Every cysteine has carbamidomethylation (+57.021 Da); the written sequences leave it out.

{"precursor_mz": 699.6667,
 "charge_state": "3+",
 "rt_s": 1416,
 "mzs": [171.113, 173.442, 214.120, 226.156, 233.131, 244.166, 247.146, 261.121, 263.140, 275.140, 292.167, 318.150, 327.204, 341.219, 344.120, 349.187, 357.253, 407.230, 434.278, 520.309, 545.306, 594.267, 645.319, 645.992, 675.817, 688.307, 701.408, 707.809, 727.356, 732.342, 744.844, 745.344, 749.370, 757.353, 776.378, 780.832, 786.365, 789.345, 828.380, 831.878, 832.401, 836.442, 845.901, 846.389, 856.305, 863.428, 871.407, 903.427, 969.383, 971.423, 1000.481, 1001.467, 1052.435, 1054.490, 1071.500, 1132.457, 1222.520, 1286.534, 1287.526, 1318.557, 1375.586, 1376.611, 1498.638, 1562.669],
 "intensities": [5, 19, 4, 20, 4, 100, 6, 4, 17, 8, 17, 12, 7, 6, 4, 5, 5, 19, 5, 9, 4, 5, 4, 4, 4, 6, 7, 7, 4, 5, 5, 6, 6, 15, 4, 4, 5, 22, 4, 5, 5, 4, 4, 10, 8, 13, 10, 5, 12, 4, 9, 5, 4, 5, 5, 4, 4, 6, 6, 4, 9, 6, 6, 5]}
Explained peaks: GL internal = 171.113, y2-18 = 226.156, y2 = 244.166, YP internal = 261.121, b2-17 = 275.140, b2 = 292.167, GLM(ox) internal = 318.150, NND internal = 344.120, b3 = 349.187, y3 = 407.230, y4 = 520.309, b5-64 = 545.306, y12^2 = 688.307, y6-17 = 732.342, y13^2 = 744.844, y13^2 iso1 = 745.344, y6 = 749.370, b14-17^2 = 780.832, b14^2 = 789.345, b15^2 = 845.901, y7-17 = 846.389, y7 = 863.428, y16^2 = 903.427, y8 = 1000.481, y9-17 = 1054.490, y9 = 1071.500, y12 = 1375.586
Matches: {"YKGLM(ox)LGSCAHNNDIYPK": "secure"}
Modified residues: oxidation on M5; Monoisotopic mass: 2095.9819 Da; Intensity explained: 57%; Bond coverage: 11 of 17; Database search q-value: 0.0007; Order taken from the database: Y1-K2, L4-M5, G7-C9, N13-D14, P17-K18

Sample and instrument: Organism(s): Fusobacterium nucleatum subsp. nucleatum ATCC 23726. The sample: strain: ATCC 23726. Enzyme used for proteolysis: trypsin. Instrument: Orbitrap Fusion; fragmentation: HCD.